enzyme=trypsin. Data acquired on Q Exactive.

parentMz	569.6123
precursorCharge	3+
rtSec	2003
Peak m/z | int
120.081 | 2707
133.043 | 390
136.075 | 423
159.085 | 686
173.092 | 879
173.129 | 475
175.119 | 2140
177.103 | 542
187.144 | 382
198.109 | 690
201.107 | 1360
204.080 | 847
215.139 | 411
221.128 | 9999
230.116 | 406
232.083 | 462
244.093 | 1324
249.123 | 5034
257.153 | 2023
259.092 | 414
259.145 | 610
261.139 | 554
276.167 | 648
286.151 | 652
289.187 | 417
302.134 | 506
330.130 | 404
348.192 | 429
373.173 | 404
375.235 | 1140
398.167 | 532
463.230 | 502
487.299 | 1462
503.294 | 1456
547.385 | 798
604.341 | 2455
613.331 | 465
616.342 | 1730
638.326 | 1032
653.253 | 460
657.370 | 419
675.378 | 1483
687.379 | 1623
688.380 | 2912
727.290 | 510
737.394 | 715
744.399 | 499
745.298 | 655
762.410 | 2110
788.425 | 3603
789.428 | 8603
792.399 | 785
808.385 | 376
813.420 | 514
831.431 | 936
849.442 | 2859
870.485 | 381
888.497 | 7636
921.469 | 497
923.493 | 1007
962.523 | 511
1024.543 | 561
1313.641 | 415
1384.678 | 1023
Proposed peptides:
  AGDATAEELSSATQVTR | confident, 99%
Mods: none
Formula: C68H115N21O30
Precursor mass error: +1.9 ppm
Explained intensity: 24%
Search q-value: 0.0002
Peak assignments: y1 at 175.119 | y2 at 276.167 | y3 at 375.235 | y4 at 503.294 | y5 at 604.341 | y6 at 675.378 | y7 at 762.410 | y8 at 849.442 | y9 at 962.523 | b3 at 244.093 | b8 at 745.298 | y6-H2O at 657.370 | y7-H2O at 744.399 | y8-H2O at 831.431 | b5-H2O at 398.167 | b8-H2O at 727.290 | internal-TAE at 302.134 | internal-AEE at 330.130 | internal-ATAE at 373.173
Likely co-fragmented peptide: TFVTAEAIQR, 2+, precursor 568.31. Ions: b2 at 249.123 | b3 at 348.192 | y4 at 487.299 | y5 at 616.342 | y6 at 687.379 | y7 at 788.425